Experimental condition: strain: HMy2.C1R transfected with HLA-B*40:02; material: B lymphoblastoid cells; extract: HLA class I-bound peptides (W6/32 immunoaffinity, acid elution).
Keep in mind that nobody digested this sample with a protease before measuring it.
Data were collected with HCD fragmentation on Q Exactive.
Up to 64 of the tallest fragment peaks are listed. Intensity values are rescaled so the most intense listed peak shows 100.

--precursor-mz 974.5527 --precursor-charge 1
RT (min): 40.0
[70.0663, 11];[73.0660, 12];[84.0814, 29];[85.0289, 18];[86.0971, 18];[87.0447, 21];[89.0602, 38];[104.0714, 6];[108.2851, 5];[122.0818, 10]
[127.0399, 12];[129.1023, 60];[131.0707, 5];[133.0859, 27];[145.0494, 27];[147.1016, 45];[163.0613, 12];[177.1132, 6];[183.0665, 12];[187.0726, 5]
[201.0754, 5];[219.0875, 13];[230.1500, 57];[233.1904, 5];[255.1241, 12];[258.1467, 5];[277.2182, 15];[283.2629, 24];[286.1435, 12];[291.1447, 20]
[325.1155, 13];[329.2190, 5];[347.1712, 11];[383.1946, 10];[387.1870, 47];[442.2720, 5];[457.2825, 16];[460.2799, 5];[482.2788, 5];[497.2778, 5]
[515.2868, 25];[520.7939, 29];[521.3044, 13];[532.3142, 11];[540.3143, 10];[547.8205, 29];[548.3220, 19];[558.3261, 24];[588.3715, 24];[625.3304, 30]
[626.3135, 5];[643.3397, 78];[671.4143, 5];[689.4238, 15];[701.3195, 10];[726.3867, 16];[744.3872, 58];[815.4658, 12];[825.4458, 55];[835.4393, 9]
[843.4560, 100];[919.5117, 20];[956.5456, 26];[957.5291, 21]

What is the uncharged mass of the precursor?
The neutral mass is 973.545 Da, from (m/z − 1.00728) × 1.

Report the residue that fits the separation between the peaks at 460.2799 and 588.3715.
They sit 128.0916 apart, and that matches lysine (K) (residue mass 128.0950).

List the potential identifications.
{"GEVTKQTVL": 0.99}

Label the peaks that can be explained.
imm K-NH3 84.0814, imm L/I 86.0971, b2 187.0726, internal TK 230.1500, a3 258.1467, b3 286.1435, internal VTK 329.2190, b4 387.1870, y4-H2O 442.2720, y4 460.2799, b5-H2O 497.2778, b5 515.2868, y5 588.3715, b6-H2O 625.3304, b6-NH3 626.3135, b6 643.3397, y6-H2O 671.4143, y6 689.4238, b7-H2O 726.3867, b7 744.3872, a8 815.4658, b8-H2O 825.4458, b8 843.4560, precursor-H2O 956.5456, precursor-NH3 957.5291

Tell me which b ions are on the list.
b2, b3, b4, b5, b6, b7 and b8.